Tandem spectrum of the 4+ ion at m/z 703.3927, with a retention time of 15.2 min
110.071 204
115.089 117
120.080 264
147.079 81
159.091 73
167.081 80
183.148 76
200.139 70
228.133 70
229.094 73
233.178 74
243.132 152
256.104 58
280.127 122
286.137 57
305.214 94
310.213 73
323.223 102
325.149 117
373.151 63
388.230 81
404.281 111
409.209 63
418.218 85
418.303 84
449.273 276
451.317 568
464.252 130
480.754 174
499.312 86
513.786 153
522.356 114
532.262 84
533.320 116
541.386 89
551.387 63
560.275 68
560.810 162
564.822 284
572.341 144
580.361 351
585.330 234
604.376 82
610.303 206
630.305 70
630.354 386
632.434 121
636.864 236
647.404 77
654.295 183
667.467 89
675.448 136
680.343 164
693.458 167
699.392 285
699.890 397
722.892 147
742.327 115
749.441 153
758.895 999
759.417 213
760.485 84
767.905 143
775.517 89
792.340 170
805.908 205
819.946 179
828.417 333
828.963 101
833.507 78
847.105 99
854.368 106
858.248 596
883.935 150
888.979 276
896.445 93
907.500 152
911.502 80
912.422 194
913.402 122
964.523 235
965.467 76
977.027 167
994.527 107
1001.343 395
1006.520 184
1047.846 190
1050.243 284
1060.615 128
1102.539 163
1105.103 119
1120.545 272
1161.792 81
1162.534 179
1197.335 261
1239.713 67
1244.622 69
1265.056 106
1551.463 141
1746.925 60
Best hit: [TMTpro]-TQLLHVFEEDFILNNLEK[TMTpro], probability 99%
Molecular formula: C117[13C]14H206N26[15N]4O37; Explained intensity: 24%; From protein: DmX-like protein 1 (DMXL1, Q9Y485); Protein positions: 827-844; Order not shown by the fragments: T1-L3, V6-F7, E9-D10, F11-I12, L13-N15
Ion assignments:
- imm H, 110.071
- imm F, 120.080
- cleaved tag, 305.214
- b5 2+, 449.273
- y1, 451.317
- b7 2+, 572.341
- y2, 580.361
- b8 2+, 636.864
- b3, 647.404
- y3-H2O, 675.448
- y3, 693.458
- b10 2+, 758.895
- b4, 760.485
- b12 2+, 888.979

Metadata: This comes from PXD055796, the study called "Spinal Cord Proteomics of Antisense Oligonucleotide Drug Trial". Sampled organism(s): Homo sapiens. Experimental condition: run type: fraction series; material: spinal cord tissue; extract: high-pH reversed-phase peptide fraction; fraction: 06. Digestion was done with trypsin. The spectra come from Orbitrap Astral, and fragmentation was by HCD.